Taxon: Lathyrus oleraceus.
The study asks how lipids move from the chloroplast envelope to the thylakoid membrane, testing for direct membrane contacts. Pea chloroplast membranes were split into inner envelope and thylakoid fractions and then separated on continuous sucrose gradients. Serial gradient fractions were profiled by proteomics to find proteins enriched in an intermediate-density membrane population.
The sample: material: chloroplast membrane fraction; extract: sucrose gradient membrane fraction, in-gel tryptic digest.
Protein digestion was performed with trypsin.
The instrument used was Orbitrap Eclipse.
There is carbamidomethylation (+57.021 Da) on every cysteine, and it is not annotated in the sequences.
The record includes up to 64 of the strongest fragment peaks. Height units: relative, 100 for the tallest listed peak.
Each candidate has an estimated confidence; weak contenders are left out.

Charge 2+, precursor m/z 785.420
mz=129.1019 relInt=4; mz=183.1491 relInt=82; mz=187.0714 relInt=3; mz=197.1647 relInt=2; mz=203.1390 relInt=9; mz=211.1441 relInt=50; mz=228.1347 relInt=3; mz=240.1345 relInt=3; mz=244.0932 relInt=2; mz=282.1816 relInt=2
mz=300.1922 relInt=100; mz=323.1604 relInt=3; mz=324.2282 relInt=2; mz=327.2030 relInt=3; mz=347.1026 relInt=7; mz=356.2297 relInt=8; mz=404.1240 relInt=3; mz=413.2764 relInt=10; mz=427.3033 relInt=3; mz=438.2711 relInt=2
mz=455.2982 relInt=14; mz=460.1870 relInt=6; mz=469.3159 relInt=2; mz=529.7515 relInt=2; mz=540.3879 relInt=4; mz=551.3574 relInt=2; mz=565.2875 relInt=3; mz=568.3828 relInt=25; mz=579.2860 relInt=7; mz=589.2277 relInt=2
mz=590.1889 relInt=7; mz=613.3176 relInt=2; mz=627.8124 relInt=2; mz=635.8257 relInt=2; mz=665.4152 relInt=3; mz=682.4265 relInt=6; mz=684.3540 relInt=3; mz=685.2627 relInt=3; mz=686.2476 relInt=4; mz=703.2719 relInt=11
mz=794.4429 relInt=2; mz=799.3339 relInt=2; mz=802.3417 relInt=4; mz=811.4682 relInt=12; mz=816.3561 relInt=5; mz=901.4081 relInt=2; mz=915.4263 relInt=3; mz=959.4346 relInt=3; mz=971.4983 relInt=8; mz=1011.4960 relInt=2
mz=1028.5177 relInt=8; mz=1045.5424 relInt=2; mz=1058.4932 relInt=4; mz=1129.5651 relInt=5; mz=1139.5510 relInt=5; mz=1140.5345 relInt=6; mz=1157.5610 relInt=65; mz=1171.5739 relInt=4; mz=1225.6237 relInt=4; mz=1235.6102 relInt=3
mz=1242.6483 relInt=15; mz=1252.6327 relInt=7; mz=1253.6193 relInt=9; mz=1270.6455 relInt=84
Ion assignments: 183.15 [int(LP-CO)]; 187.07 [int(GE)]; 203.14 [y(2)]; 211.14 [int(LP)]; 228.13 [int(QV)]; 240.13 [b(2)-NH3]; 244.09 [int(NE)]; 282.18 [y(3)-H2O]; 300.19 [y(3)]; 324.23 [int(LPI)]; 327.20 [int(QVV)]; 347.10 [int(ECG)]; 356.23 [b(3)]; 404.12 [int(NEC)]; 413.28 [y(4)]; 427.30 [a(4)]; 438.27 [b(4)-NH3]; 455.30 [b(4)]; 460.19 [int(CGEL)]; 540.39 [a(5)]; 551.36 [b(5)-NH3]; 568.38 [b(5)]; 579.29 [b(10)++]; 635.83 [b(11)++]; 682.43 [b(6)]; 684.35 [b(12)++]; 794.44 [b(7)-NH3]; 811.47 [b(7)]; 971.50 [b(8)]; 1011.50 [b(9)-NH3]; 1028.52 [b(9)]; 1129.57 [a(10)]; 1139.55 [b(10)-H2O]; 1140.53 [b(10)-NH3]; 1157.56 [b(10)]; 1242.65 [a(11)]; 1252.63 [b(11)-H2O]; 1253.62 [b(11)-NH3]; 1270.65 [b(11)]
What it could be:
1) KQVVINECGELPIA (confident, 99%)
Chemical formula: C68H116N18O22S
Theoretical neutral mass: 1568.8232 Da
Matched intensity: 87%
Bond coverage: 10 of 13
Protein: Peptidyl-prolyl cis-trans isomerase (KIW84_066604, A0A9D5ABT5)
Organism: Pisum sativum
Order not fixed by the main ion series: K1-V3, I13-A14